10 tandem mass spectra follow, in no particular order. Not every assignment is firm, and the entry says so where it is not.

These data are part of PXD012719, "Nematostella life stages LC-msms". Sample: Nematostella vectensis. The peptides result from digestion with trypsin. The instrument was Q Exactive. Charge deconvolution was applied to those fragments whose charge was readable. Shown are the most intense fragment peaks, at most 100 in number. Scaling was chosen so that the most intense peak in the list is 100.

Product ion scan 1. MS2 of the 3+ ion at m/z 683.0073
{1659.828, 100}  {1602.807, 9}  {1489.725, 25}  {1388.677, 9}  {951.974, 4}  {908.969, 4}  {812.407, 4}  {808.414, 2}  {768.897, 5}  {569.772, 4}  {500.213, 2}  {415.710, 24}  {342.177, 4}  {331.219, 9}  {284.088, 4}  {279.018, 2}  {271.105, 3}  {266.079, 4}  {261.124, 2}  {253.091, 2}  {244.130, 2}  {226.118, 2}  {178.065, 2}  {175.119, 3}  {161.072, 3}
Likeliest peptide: GSSGVGLTAAVTTDPETGDRR (very likely, 90%)
Modifications: none; Chemical formula: C82H139N27O34; Intensity explained: 83%; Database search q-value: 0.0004; Protein's organism: Nematostella vectensis; Observed mass: 2046.000 Da; Order taken from the database: G1-S2, S3-V5, A9-D14, P15-D19
Explained peaks: 175.119: y1; 331.219: y2; 415.710: y7 2+; 1388.677: y13; 1489.725: y14; 1602.807: y15; 1659.828: y16; 951.974: y19 2+; 812.407: y7-H2O; 271.105: b4-H2O; 226.118: internal-SGV-H2O; 244.130: internal-SGV

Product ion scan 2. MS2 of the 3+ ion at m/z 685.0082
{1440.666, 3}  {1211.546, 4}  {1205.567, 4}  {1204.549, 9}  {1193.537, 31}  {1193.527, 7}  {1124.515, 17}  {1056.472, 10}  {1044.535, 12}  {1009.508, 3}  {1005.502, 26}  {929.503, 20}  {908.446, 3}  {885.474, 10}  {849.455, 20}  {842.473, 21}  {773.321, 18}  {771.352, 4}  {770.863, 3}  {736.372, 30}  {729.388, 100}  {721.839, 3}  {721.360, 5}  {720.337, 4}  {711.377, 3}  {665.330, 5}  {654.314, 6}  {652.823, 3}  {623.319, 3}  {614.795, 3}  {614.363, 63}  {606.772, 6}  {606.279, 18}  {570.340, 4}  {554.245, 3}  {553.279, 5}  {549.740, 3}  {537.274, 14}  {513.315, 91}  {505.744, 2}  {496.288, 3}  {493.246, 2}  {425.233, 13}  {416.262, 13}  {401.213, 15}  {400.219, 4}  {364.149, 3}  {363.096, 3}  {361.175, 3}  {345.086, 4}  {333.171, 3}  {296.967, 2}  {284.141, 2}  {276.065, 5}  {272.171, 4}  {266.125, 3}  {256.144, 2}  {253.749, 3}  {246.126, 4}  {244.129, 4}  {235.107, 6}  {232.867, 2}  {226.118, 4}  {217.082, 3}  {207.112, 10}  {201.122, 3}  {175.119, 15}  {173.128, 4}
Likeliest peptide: KDGVHQALC(+57.02)DSIDTPGALR (near certain, 99%)
Modifications: carbamidomethylation on C9; Chemical formula: C85H141N27O30S; Intensity explained: 73%; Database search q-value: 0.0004; Protein's organism: Nematostella vectensis; Observed mass: 2052.003 Da; Order taken from the database: K1-D2, G3-V4, G16-L18
Explained peaks: 175.119: y1; 416.262: y4; 513.315: y5; 614.363: y6; 729.388: y7; 842.473: y8; 929.503: y9; 1044.535: y10; 244.129: b2; 400.219: b4; 537.274: b5; 665.330: b6; 333.171: b6 2+; 736.372: b7; 849.455: b8; 425.233: b8 2+; 1124.515: b10; 1211.546: b11; 606.279: b11 2+; 720.337: b13 2+; 770.863: b14 2+; 496.288: y5-NH3; 711.377: y7-H2O; 226.118: b2-H2O; 554.245: b10-NH3 2+; 1193.537: b11-H2O; 173.128: internal-SI-CO; 201.122: internal-SI; 217.082: internal-DT; 266.125: internal-HQ; 276.065: internal-C(+57.02)D; 345.086: internal-C(+57.02)DS-H2O; 363.096: internal-C(+57.02)DS

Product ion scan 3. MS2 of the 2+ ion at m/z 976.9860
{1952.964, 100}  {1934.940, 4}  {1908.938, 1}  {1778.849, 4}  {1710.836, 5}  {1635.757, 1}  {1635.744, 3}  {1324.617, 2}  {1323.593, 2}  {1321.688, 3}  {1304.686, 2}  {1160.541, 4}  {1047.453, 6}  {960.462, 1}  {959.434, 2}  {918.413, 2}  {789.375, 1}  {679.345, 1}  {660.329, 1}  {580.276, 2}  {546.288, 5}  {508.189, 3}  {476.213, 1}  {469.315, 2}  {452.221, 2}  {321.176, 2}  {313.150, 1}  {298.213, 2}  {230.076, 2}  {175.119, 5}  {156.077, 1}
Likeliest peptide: LETC(+57.02)QPYGPAPVPRPDR (toss-up, 60%); or none of these (toss-up, 40%)
Observed mass: 1951.957 Da
Explained peaks: 175.119: y1; 1321.688: y12; 1710.836: y15; 1778.849: b16; 1304.686: y12-NH3; 1952.964: p

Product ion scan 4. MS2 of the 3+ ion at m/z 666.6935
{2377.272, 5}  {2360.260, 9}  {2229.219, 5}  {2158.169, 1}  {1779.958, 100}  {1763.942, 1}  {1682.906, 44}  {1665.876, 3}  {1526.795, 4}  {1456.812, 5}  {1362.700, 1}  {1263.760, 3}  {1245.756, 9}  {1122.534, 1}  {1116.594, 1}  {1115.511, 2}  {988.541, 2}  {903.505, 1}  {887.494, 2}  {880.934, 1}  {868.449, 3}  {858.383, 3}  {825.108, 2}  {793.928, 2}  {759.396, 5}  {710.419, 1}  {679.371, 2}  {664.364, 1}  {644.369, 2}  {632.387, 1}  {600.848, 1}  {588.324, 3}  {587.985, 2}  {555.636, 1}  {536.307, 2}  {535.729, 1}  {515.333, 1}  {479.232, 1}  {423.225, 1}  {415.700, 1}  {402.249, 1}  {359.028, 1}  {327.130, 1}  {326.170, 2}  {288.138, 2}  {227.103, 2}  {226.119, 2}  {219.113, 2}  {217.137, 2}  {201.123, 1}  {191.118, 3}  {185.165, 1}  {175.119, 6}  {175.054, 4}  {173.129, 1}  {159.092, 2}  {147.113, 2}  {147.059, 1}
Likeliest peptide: FAPPEVIQQTKDELLNR (near certain, 99%)
Modifications: none; Chemical formula: C89H144N24O28; Intensity explained: 68%; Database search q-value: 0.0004; Protein's organism: Nematostella vectensis; Observed mass: 1997.059 Da; Order taken from the database: F1-A2, P4-E5, I7-Q8, L15-N16
Explained peaks: 175.119: y1; 402.249: y3; 515.333: y4; 644.369: y5; 759.396: y6; 887.494: y7; 988.541: y8; 1116.594: y9; 679.371: y11 2+; 1456.812: y12; 1682.906: y14; 1779.958: y15; 219.113: b2; 1665.876: y14-NH3; 191.118: a2; 227.103: internal-PE; 326.170: internal-PEV; 423.225: internal-PPEV; 536.307: internal-PPEVI; 664.364: internal-PPEVIQ

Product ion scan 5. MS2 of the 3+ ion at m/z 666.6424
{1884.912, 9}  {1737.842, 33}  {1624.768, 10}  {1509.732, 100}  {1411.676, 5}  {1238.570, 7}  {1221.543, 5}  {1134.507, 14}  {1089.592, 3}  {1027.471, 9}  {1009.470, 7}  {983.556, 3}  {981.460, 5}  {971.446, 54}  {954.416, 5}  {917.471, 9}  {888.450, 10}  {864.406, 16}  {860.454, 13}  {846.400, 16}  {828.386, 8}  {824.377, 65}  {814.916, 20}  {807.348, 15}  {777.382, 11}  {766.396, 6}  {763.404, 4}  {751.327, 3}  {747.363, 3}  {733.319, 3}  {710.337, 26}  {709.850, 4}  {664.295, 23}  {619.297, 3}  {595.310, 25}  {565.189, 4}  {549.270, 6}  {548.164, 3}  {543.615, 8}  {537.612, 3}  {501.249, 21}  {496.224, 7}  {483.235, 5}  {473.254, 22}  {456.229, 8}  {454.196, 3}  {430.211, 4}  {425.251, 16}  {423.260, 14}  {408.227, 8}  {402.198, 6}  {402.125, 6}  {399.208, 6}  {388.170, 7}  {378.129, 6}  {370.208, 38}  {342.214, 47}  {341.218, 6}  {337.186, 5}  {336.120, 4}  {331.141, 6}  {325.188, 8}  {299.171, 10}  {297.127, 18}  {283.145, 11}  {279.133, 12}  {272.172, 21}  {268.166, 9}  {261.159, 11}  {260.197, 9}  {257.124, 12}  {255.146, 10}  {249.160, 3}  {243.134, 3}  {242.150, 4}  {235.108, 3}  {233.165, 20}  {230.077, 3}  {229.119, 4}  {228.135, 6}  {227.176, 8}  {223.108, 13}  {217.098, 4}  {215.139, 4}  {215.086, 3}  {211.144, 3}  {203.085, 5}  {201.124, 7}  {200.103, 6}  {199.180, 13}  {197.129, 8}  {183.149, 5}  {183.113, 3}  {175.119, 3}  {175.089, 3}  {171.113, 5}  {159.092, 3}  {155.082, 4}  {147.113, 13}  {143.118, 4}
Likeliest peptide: ASKDFDLSYFNDGDYIK (near certain, 99%)
Modifications: none; Chemical formula: C91H128N20O31; Intensity explained: 32%; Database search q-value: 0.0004; Protein's organism: Nematostella vectensis; Observed mass: 1996.905 Da; Order taken from the database: A1-D4, G13-D14
Explained peaks: 147.113: y1; 260.197: y2; 423.260: y3; 595.310: y5; 710.337: y6; 824.377: y7; 971.446: y8; 1134.507: y9; 1221.543: y10; 402.198: b4; 549.270: b5; 664.295: b6; 777.382: b7; 864.406: b8; 1027.471: b9; 807.348: y7-NH3; 954.416: y8-NH3; 846.400: b8-H2O; 1009.470: b9-H2O; 336.120: internal-GDY; 378.129: internal-DFD; 402.125: internal-NDGD

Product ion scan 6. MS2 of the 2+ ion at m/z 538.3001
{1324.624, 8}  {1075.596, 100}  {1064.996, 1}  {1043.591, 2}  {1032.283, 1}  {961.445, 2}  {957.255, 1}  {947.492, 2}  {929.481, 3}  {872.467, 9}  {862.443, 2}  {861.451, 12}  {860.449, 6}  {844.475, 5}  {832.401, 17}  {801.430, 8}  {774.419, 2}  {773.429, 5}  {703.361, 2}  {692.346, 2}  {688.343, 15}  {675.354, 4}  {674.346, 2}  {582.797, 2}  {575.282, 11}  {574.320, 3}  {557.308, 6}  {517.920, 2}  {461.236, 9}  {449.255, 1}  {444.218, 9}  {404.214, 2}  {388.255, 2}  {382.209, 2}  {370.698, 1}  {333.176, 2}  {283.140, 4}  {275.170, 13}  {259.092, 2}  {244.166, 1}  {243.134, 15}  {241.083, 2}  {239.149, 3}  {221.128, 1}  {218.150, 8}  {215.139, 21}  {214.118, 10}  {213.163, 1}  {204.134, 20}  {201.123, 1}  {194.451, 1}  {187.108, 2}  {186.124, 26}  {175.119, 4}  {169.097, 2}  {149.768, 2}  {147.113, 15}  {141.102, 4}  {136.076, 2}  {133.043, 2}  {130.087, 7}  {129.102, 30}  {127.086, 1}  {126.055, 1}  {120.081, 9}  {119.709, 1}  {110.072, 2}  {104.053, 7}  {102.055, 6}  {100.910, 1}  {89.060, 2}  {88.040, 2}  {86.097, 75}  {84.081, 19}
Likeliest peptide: RATDIMLAGK (near certain, 99%)
Modifications: none; Chemical formula: C45H82N14O14S; Intensity explained: 64%; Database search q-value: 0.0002; Observed mass: 1074.586 Da; Order taken from the database: R1-D4
Explained peaks: 147.113: y1; 204.134: y2; 275.170: y3; 388.255: y4; 444.218: b4; 557.308: b5; 688.343: b6; 801.430: b7; 872.467: b8; 929.481: b9; 129.102: y1-H2O; 130.087: y1-NH3; 186.124: y2-H2O; 187.108: y2-NH3; 773.429: a7; 844.475: a8; 1075.596: p; 84.081: imm(K-NH3); 86.097: imm(L/I); 88.040: imm(D); 104.053: imm(M)

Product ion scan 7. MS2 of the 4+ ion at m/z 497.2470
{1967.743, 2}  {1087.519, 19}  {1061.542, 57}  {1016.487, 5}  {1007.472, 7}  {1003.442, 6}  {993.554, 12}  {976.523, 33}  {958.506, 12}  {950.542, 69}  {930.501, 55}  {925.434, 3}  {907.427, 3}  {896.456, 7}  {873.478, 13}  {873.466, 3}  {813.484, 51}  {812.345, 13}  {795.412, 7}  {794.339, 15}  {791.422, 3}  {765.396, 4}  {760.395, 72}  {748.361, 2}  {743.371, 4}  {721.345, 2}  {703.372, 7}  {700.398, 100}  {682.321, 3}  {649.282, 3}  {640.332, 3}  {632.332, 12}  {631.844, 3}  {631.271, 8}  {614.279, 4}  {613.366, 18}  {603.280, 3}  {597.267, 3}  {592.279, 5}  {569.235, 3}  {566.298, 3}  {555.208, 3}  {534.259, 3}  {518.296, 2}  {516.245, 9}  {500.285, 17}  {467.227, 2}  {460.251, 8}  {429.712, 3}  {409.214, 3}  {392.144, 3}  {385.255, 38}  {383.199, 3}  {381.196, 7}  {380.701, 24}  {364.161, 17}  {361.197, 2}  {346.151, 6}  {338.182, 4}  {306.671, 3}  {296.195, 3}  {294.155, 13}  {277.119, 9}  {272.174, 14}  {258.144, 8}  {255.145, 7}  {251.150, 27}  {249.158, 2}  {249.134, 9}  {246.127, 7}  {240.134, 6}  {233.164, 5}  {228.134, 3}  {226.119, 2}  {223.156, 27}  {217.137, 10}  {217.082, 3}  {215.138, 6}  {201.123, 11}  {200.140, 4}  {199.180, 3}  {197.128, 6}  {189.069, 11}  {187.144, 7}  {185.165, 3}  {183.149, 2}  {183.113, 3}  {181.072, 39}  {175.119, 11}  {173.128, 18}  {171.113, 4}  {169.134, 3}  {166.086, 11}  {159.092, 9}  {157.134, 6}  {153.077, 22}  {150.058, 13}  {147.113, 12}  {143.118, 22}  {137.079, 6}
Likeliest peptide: EKFEDYIMGIGANNKEK (near certain, 99%)
Modifications: none; Chemical formula: C87H136N22O29S; Intensity explained: 29%; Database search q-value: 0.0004; Protein's organism: Nematostella vectensis; Observed mass: 1984.959 Da; Order taken from the database: E1-K2, F3-E4, N14-E16
Explained peaks: 147.113: y1; 518.296: y4; 632.332: y5; 703.372: y6; 760.395: y7; 380.701: y7 2+; 873.478: y8; 930.501: y9; 1061.542: y10; 258.144: b2; 534.259: b4; 649.282: b5; 812.345: b6; 925.434: b7; 500.285: y4-H2O; 743.371: y7-NH3; 240.134: b2-H2O; 516.245: b4-H2O; 631.271: b5-H2O; 794.339: b6-H2O; 907.427: b7-H2O; 228.134: internal-GIG; 392.144: internal-FED; 555.208: internal-FEDY

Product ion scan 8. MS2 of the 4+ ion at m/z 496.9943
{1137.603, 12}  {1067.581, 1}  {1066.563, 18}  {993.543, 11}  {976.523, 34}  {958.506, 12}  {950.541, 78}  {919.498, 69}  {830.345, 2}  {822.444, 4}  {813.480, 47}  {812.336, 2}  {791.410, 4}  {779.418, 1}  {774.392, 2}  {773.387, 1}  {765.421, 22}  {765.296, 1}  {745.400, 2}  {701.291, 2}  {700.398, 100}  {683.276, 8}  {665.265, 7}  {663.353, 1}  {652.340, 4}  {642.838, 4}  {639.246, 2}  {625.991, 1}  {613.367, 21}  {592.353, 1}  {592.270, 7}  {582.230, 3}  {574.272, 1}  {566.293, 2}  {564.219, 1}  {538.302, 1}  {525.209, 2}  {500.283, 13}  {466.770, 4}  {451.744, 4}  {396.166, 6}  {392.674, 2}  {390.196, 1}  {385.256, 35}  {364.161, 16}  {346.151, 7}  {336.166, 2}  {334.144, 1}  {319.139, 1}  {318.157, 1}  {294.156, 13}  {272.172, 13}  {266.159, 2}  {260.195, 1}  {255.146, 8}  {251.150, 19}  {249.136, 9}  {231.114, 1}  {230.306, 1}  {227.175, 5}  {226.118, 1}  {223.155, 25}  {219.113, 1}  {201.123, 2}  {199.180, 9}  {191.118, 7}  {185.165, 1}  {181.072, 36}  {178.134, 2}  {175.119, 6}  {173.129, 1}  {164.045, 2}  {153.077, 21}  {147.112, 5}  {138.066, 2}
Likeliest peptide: EFHEGTFAFPYRDQLK (very likely, 90%)
Modifications: none; Chemical formula: C93H129N23O26; Intensity explained: 17%; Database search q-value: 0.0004; Protein's organism: Nematostella vectensis; Observed mass: 1983.948 Da; Order taken from the database: E1-T6, Y11-Q14
Explained peaks: 147.112: y1; 260.195: y2; 822.444: y6; 919.498: y7; 1066.563: y8; 1137.603: y9; 642.838: y10 2+; 701.291: b6; 396.166: b3-H2O; 525.209: b4-H2O; 582.230: b5-H2O; 683.276: b6-H2O; 830.345: b7-H2O

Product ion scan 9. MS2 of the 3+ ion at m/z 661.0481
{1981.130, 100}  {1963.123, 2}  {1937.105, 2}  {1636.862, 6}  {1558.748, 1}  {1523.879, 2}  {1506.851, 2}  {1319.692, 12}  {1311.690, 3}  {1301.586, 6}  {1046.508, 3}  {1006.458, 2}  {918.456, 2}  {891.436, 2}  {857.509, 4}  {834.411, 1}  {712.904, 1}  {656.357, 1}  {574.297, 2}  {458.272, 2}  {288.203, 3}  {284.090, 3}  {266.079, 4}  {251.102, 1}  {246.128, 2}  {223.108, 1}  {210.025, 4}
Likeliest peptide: ASSVIVSGTPVRRPIGQTR (toss-up, 60%); or none of these (toss-up, 40%)
Observed mass: 1980.122 Da
Explained peaks: 712.904: y13 2+; 1523.879: y14; 1506.851: y14-NH3; 1981.130: p

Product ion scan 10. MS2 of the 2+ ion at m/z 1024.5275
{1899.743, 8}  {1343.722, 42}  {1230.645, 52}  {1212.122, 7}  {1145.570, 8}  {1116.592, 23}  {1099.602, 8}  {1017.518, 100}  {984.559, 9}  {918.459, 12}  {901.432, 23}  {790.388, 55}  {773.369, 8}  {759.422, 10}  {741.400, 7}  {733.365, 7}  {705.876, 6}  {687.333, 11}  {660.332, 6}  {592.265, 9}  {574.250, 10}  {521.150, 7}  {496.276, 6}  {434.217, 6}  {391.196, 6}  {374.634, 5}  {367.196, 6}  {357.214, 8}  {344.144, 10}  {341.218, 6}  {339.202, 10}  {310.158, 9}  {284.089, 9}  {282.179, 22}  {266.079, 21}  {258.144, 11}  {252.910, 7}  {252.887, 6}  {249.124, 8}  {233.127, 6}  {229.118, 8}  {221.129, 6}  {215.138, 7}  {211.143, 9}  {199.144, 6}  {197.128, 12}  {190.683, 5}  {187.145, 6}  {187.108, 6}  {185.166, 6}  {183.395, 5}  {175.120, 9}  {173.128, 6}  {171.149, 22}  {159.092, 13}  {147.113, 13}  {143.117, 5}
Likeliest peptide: FTLDDLLNVVQGSEQEIK (near certain, 99%)
Modifications: none; Chemical formula: C90H146N22O32; Intensity explained: 62%; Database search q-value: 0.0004; Protein's organism: Nematostella vectensis; Observed mass: 2047.040 Da; Order taken from the database: F1-T2, L3-D5, S13-I17
Explained peaks: 147.113: y1; 733.365: y6; 790.388: y7; 918.459: y8; 1017.518: y9; 1116.592: y10; 1230.645: y11; 1343.722: y12; 249.124: b2; 592.265: b5; 773.369: y7-NH3; 901.432: y8-NH3; 574.250: b5-H2O; 687.333: b6-H2O; 221.129: a2; 171.149: internal-VV-CO; 187.145: internal-TL-CO; 197.128: internal-TL-H2O; 199.144: internal-VV; 215.138: internal-TL; 229.118: internal-LD; 341.218: internal-LLN; 344.144: internal-LDD